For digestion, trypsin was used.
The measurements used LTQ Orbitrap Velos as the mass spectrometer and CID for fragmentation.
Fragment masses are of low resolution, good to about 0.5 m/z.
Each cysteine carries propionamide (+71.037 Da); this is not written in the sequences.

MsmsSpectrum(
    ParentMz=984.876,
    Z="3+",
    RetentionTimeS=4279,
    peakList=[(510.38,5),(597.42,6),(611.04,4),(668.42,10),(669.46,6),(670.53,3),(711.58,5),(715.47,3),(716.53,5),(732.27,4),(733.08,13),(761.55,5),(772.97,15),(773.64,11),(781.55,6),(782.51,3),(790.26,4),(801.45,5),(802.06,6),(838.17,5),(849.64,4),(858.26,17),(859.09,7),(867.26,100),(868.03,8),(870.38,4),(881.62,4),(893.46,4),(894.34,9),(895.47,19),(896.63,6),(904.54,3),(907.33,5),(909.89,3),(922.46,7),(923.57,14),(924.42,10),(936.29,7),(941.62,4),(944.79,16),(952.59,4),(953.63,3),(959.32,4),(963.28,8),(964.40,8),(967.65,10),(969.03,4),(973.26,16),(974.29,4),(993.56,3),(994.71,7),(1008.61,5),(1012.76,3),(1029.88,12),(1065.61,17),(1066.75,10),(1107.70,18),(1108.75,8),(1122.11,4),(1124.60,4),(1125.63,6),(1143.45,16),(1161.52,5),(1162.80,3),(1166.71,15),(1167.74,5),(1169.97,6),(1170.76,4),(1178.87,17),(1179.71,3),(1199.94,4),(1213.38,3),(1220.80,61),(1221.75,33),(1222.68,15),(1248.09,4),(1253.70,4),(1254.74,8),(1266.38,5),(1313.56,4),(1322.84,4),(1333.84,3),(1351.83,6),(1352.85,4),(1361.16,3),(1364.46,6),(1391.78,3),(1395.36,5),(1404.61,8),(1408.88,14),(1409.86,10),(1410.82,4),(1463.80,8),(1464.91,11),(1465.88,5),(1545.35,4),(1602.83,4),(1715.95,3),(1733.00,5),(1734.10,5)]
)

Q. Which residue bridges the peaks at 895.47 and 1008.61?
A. The residue matching the gap of 113.14 is leucine or isoleucine (L/I), residue mass 113.08.

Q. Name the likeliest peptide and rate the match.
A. IIAQERPDALLPNLGGQTGLNLASSLYK
How sure: high

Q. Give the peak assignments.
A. y4 at 510.38 | y5 at 597.42 | y6 at 668.42 | y6 iso1 at 669.46 | b6 at 711.58 | y15²⁺ at 761.55 | b14²⁺ at 772.97 | y7 at 781.55 | y7 iso1 at 782.51 | y17-H2O²⁺ at 858.26 | y17²⁺ at 867.26 | b17²⁺ at 894.34 | y8 at 895.47 | y8 iso1 at 896.63 | b8 or y18²⁺ at 923.57 | b18²⁺ at 944.79 | b19²⁺ at 973.26 | b9 at 994.71 | y9 at 1008.61 | b20²⁺ at 1029.88 | y10 at 1065.61 | y10 iso1 at 1066.75 | b10 at 1107.70 | b10 iso1 at 1108.75 | b22²⁺ at 1143.45 | y11 at 1166.71 | y11 iso1 at 1167.74 | b23²⁺ at 1178.87 | b11 at 1220.80 | b11 iso1 at 1221.75 | y13-H2O at 1333.84 | y13 at 1351.83 | y13 iso1 at 1352.85 | y14 at 1408.88 | y14 iso1 at 1409.86 | y17 at 1733.00 | y17 iso1 at 1734.10

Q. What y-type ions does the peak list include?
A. y4, y5, y6, y7, y8, y9, y10, y11, y13, y14, y15 and y17.

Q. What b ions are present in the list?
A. b6, b9, b10, b11, b14, b17, b18, b19, b20, b22 and b23.

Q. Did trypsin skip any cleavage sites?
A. Missed sites: 0.

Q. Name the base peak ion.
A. Peak at m/z 867.26, assigned y17²⁺: the last 17 residues (PNLGGQTGLNLASSLYK), charge 2+.